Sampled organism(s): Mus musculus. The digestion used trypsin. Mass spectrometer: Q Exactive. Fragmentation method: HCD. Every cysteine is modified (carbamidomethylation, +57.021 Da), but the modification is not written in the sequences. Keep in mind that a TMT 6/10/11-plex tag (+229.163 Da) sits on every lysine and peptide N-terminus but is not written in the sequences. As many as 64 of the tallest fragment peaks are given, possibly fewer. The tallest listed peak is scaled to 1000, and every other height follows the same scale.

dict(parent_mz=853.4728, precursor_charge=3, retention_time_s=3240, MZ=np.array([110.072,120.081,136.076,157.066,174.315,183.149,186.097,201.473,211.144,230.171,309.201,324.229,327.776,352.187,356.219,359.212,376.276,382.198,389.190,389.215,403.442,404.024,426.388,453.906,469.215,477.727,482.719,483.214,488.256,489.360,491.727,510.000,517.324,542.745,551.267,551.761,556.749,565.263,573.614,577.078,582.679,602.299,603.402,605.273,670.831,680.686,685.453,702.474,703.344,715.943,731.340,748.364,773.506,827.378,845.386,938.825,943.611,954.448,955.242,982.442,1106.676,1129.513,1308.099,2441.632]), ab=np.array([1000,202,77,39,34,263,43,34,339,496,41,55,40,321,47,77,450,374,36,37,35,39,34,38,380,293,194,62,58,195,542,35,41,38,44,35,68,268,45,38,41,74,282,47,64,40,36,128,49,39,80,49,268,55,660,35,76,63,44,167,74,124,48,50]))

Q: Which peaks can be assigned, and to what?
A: immonium H at 110.072, immonium F at 120.081, immonium Y at 136.076, internal PI-CO at 183.149, internal PI at 211.144, cleaved tag at 230.171, internal PII at 324.229, b1+ at 359.212, y1+ at 376.276, b6-H2O++ at 482.719, b6-NH3++ at 483.214, b2+ at 488.256, y2+ at 489.360, b6++ at 491.727, b7-NH3++ at 556.749, b7++ at 565.263, b3+ at 602.299, y3+ at 603.402, b8-NH3++ at 605.273, y4-NH3+ at 685.453, y4+ at 702.474, a4+ at 703.344, b4+ at 731.340, y5+ at 773.506, b5-H2O+ at 827.378, b5+ at 845.386, y7+ at 943.611, a6+ at 954.448, b6+ at 982.442, y8+ at 1106.676, b7+ at 1129.513

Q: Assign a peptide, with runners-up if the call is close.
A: EENENHFPIIYGIAVNIK (very strong, 99%)

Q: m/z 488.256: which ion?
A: Identity of m/z 488.256: b2+ - the first 2 residues (EE), charge 1+.

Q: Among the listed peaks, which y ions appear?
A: y1, y2, y3, y4, y5, y7 and y8.